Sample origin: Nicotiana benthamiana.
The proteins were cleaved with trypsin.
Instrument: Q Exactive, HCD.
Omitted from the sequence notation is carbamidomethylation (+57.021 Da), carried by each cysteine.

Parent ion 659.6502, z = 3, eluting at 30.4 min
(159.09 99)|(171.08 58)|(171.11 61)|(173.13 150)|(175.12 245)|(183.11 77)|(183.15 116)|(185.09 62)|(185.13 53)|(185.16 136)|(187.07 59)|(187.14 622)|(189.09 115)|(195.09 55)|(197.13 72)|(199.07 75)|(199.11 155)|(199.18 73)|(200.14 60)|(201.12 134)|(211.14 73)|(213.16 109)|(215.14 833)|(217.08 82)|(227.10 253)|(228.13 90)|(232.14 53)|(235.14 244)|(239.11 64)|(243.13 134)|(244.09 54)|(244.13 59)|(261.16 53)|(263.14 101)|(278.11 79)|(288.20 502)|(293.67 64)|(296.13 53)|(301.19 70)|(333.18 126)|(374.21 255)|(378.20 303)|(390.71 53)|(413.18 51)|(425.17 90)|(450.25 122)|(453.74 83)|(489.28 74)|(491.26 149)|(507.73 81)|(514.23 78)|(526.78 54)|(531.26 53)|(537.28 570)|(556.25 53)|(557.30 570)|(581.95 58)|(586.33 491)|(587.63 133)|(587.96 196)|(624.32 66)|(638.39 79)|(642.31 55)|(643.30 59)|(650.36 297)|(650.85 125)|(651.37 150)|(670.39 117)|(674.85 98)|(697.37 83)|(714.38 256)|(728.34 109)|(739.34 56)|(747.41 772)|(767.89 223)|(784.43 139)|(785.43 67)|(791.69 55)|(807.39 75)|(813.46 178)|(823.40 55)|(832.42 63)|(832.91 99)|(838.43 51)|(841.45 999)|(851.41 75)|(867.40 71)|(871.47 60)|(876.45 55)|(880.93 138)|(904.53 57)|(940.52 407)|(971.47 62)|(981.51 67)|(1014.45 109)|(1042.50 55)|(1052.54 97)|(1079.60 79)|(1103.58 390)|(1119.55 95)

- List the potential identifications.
  #1 ESPEWTKDQEPLSAFGR (prob. 99%)

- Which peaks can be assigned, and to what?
  y7: 747.41
y5: 537.28
y6: 650.36
y7 2+: 374.21
y1: 175.12
y13 2+: 767.89
y15 3+ isotope: 587.96
y15 2+: 880.93
y15 3+: 587.63
y4: 450.25
a2: 189.09
imm W: 159.09
y12 2+: 674.85
y10: 1119.55
b4-H2O: 425.17
b2: 217.08
internal PEWT: 514.23
b2-H2O: 199.07
y11 2+: 624.32
y14 2+: 832.42
y8: 876.45
y14-H2O 2+: 823.40
b3-H2O: 296.13
y2: 232.14
internal PEW: 413.18